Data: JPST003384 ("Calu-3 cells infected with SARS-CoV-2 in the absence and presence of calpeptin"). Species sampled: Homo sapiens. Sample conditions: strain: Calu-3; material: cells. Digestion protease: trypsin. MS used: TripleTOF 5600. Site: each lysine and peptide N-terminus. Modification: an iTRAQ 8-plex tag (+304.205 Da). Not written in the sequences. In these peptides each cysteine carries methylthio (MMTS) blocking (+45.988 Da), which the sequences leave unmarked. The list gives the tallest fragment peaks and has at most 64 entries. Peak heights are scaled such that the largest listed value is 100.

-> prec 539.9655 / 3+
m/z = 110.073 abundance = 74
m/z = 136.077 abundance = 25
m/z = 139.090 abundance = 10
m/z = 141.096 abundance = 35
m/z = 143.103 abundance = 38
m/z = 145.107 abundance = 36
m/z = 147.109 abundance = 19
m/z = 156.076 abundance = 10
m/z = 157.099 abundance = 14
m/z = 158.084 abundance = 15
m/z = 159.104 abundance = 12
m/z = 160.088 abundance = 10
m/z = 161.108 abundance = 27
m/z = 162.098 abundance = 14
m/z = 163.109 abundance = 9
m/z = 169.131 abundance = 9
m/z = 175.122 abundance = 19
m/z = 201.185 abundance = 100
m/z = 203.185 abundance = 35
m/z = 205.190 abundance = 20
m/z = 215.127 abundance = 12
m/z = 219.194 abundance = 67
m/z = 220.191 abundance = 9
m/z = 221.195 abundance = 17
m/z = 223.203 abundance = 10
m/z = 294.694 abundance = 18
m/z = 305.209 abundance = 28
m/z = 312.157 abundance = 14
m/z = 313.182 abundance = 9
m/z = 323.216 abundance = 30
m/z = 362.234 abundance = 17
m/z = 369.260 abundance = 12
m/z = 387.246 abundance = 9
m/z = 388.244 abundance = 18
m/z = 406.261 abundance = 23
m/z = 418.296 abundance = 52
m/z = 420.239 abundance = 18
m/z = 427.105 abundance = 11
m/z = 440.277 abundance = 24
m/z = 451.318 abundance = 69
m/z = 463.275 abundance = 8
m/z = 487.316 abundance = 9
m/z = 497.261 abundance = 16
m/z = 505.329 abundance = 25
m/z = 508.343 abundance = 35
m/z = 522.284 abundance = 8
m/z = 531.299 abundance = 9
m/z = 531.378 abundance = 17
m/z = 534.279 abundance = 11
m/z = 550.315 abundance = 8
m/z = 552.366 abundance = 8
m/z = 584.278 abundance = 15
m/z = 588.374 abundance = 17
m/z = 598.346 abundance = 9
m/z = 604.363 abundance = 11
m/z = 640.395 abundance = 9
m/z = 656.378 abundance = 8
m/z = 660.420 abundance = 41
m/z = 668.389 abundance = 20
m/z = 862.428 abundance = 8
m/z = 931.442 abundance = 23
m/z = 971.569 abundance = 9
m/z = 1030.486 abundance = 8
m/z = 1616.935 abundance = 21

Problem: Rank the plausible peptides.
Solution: TVYCNVHK [0.90]

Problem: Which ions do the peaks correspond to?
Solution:
110.07 immonium H
136.08 immonium Y
294.69 y2++
406.26 b1
451.32 y1
487.32 b2-H2O
505.33 b2
534.28 prec-NH3+++
584.28 b7++
588.37 y2
640.40 a3
668.39 b3
931.44 b5
1030.49 b6

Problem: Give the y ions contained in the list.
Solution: y1 and y2.

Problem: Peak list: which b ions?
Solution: b1, b2, b3, b5, b6 and b7.

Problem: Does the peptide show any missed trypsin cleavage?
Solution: It has none.